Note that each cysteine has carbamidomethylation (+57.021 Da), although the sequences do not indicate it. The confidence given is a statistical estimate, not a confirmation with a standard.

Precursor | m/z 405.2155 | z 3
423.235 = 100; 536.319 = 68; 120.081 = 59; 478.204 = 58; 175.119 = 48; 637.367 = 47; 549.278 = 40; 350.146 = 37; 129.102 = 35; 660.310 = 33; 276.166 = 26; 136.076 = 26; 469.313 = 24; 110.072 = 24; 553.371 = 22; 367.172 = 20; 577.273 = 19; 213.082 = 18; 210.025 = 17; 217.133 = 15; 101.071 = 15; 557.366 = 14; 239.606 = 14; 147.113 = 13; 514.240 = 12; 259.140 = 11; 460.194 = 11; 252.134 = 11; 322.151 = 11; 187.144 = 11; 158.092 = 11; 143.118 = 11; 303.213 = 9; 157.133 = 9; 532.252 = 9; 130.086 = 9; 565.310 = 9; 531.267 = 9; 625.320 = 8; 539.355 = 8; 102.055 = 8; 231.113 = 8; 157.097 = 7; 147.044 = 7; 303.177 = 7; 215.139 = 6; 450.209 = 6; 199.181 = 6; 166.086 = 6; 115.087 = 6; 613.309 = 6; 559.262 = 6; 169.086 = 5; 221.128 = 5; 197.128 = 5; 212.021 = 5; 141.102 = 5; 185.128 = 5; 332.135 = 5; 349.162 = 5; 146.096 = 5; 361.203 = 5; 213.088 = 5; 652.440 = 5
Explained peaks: y(1)+ +R 175.119, y(2)+ +T 276.166, y(3)+ +F 423.235, y(4)+ +L 536.319, y(5)+ +T 637.367, b(2)+ +[+26.0157]-EG 213.088, b(3)+ +H 350.146, b(4)+ +Q 478.204, b(4)++ 239.606, b(5)+ +V 577.273, y(1)-NH3+ 158.092, y(2)-NH3+ 259.140, b(3)-H2O+ 332.135, b(4)-H2O+ 460.194, b(5)-H2O+ 559.262, b(6)-H2O+ 660.310, a(3)+ 322.151, a(4)+ 450.209, a(5)+ 549.278, int(TL-CO) 187.144, int(TL-H2O) 197.128, int(TL) 215.139, immonium Q 101.071, immonium E 102.055, immonium H 110.072, immonium F 120.081
Assignment: [+26.0157]-EGHQVTLFTR
Estimated confidence: good, 85%
Other possibilities: none of these [speculative, 15%]
Mods: an acetaldehyde adduct on the N-terminus; Precursor mass error: -0.4 ppm; Share of listed intensity explained: 63%; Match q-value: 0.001; Neutral mass: 1212.625 Da; Order taken from the database: E1-G2

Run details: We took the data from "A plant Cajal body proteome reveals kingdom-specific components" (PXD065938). The sample was sourced from Nicotiana benthamiana. Sample conditions: material: leaf; extract: streptavidin-enriched biotinylated proteins; treatment: biotin labelling; method: Q Exactive HF, top7; pooled peak list. The protein sample was treated with trypsin for digestion. These are deconvoluted peaks, so an ion of higher charge, the precursor included, can appear at its 1+ m/z.